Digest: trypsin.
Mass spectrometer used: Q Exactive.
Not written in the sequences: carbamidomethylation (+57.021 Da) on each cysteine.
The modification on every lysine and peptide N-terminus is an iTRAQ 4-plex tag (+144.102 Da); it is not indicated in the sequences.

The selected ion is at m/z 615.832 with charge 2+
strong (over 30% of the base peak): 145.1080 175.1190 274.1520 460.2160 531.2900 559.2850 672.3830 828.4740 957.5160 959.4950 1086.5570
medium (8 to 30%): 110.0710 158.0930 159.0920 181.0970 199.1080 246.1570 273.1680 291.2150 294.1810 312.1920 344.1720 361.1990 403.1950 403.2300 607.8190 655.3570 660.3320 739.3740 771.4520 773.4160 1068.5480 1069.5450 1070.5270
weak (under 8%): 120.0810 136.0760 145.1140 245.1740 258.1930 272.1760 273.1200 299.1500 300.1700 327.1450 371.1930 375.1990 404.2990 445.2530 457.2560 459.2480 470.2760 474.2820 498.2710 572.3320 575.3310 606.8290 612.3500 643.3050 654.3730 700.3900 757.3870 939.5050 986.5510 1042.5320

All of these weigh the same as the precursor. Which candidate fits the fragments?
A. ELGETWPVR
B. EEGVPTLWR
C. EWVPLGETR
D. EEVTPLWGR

Answer: B
Series b and y, matched ions: 3 for A, 13 for B, 3 for C and 5 for D.

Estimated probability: 99%
Annotation: 175.12 (y1); 361.20 (y2); 474.28 (y3); 575.33 (y4); 672.38 (y5); 771.45 (y6); 828.47 (y7); 957.52 (y8); 274.15 (b1); 403.20 (b2); 460.22 (b3); 559.29 (b4); 757.39 (b6); 158.09 (y1-NH3); 344.17 (y2-NH3); 457.26 (y3-NH3); 654.37 (y5-H2O); 655.36 (y5-NH3); 939.51 (y8-H2O); 739.37 (b6-H2O); 246.16 (a1); 375.20 (a2); 531.29 (a4); 606.83 (p-H2O 2+); 181.10 (internal-PT-H2O); 199.11 (internal-PT); 272.18 (internal-LW-CO); 294.18 (internal-PTL-H2O); 300.17 (internal-LW); 312.19 (internal-PTL); 498.27 (internal-PTLW); 159.09 (imm W); 145.11 (intact tag)